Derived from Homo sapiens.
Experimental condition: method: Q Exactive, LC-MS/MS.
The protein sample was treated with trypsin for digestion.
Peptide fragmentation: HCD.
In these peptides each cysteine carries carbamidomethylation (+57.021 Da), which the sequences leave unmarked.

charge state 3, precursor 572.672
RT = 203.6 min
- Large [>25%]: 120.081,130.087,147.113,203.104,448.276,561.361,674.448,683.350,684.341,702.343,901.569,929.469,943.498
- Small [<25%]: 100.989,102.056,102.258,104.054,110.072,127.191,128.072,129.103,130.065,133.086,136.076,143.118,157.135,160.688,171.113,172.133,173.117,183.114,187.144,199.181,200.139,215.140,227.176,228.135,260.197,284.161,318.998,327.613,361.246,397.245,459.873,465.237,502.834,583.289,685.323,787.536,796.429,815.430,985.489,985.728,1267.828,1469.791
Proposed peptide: EDRISTINILLSTLK
Probability: 99%
Next best: nothing close
Modified residues: none | Molecular formula: C75H134N20O25 | Monoisotopic mass: 1714.9829 Da | Share of listed intensity explained: 54% | Bonds covered: 9 of 14 | Protein: Nucleolar pre-ribosomal-associated protein 1 (URB1, O60287) | Position in protein: 234-248 | Precursor neutral mass: 1714.994 Da
Interpreted peaks:
y6: 674.448
y5: 561.361
b6: 702.343
b8: 929.469
y4: 448.276
y1: 147.113
y1-NH3: 130.087
y8: 901.569
internal IN-CO: 200.139
internal IN: 228.135
b7: 815.430
y2: 260.197
y1-H2O: 129.103
y7: 787.536
y3: 361.246
b6-NH3: 685.323
internal IL-CO: 199.181
a1: 102.056
internal TI-CO: 187.144
b5-H2O: 583.289
internal IL: 227.176
internal TI: 215.140
b8(2+): 465.237